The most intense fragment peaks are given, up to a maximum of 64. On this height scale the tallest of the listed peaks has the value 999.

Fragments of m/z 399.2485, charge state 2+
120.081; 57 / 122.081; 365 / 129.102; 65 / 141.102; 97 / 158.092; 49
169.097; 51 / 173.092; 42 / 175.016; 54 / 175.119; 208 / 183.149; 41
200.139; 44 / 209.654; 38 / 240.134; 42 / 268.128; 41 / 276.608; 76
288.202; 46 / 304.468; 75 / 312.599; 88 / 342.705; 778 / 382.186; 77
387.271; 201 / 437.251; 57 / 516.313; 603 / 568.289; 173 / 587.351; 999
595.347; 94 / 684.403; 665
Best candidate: LPAEVLR
Confidence: 0.99
PTMs: none | Formula: C36H64N10O10 | Calculated monoisotopic mass: 796.4807 Da | Error: +2.2 ppm | Share of listed intensity explained: 73% | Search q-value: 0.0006 | Protein match: Chaperone protein DnaJ (SS50377_17010, V6LGB2) | Location: 311-317
Fragment ions:
141.10 → internal PA-CO
158.09 → y1-NH3
169.10 → internal PA
175.12 → y1
183.15 → a2
288.20 → y2
342.71 → y6++
387.27 → y3
516.31 → y4
587.35 → y5
684.40 → y6

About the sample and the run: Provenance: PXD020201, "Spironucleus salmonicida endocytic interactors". Taxonomy: Spironucleus salmonicida. The sample: extract: native anti-HA co-immunoprecipitation eluate. Proteolytic enzyme: trypsin. Instrument = Orbitrap Fusion Lumos.